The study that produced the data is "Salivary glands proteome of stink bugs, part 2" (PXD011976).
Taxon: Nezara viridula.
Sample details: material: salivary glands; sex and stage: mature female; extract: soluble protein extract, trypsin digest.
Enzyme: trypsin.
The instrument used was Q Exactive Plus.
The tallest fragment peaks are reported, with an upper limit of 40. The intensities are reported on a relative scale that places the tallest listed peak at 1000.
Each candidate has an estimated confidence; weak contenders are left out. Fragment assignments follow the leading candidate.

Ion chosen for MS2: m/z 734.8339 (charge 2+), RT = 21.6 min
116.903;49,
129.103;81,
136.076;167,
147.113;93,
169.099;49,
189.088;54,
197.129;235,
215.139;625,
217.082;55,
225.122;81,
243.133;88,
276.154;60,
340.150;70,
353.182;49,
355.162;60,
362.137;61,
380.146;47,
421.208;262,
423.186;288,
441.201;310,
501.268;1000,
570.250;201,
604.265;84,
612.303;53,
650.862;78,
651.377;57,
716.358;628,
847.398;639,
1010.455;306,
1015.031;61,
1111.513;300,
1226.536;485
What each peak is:
- y1+ +K, 147.11
- y2+ +E, 276.15
- y4+ +PQ, 501.27
- y6+ +SQ, 716.36
- y7+ +M, 847.40
- y8+ +Y, 1010.46
- y9+ +T, 1111.51
- y10+ +D, 1226.54
- b2+ +EI, 243.13
- y1-H2O+, 129.10
- y5-NH3+, 612.30
- b2-H2O+, 225.12
- b3-H2O+, 340.15
- b4-H2O+, 441.20
- b5-H2O+, 604.27
- a2+, 215.14
- int(DT-CO), 189.09
- int(DT), 217.08
- int(PQE), 355.16
- int(DTY-H2O), 362.14
- int(DTY), 380.15
- immonium Y, 136.08
Best match: EIDTYMSQPQEK
Match probability: 0.99
Other possibilities: none close
Error: -1.3 ppm; Matched intensity: 80%; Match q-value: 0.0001; Source protein: Chromatin target of PRMT1 protein C-terminal domain-containing protein (NEZAVI_LOCUS9921, A0A9P0HF67); Protein positions: 297-308; Species: Nezara viridula; Measured neutral mass: 1467.653 Da; Residues the ladder does not order: E1-I2, S7-Q8, P9-Q10